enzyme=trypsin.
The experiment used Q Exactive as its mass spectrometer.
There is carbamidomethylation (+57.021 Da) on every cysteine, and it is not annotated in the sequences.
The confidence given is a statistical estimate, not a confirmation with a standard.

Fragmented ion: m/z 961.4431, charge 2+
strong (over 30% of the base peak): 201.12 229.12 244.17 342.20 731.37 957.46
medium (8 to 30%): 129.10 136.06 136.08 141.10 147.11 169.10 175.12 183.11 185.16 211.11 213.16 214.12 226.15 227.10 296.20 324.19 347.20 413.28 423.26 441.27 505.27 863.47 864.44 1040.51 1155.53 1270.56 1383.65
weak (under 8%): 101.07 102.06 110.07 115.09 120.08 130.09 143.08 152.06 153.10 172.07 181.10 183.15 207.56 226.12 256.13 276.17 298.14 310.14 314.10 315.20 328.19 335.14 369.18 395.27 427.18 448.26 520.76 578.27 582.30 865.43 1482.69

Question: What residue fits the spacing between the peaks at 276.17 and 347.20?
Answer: A residue mass of 71.04, that of alanine (A), matches the observed gap of 71.03.

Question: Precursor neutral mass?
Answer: The expression (m/z − 1.00728) × 2 evaluates to 1920.872 Da.

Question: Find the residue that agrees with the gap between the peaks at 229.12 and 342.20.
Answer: For a gap of 113.08, the match is leucine or isoleucine (L/I), with residue mass 113.08.

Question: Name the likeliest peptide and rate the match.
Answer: EVIVIDDT(ph)PEPEGTATR (99%)

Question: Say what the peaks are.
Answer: a1 at 102.06; y1 at 175.12; internal VI-CO at 185.16; a2 at 201.12; b2-H2O at 211.11; internal VI at 213.16; internal PE at 227.10; b2 at 229.12; y2 at 276.17; b3-H2O at 324.19; internal VID at 328.19; b3 at 342.20; y3 at 347.20; a4 at 413.28; b4-H2O at 423.26; b4 at 441.27; y4 at 448.26; y5 at 505.27; y10-H3PO4(2+) at 520.76; y11-H3PO4(2+) at 578.27; y7 at 731.37; y9 at 957.46; y10-H3PO4 at 1040.51; y11-H3PO4 at 1155.53; b11-H2O at 1270.56; y13-H3PO4 at 1383.65

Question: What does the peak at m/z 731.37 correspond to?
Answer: m/z 731.37, ion y7, the last 7 residues (PEGTATR), charge 1+.

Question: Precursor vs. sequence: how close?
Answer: Expected m/z 961.4432; deviation -0.1 ppm.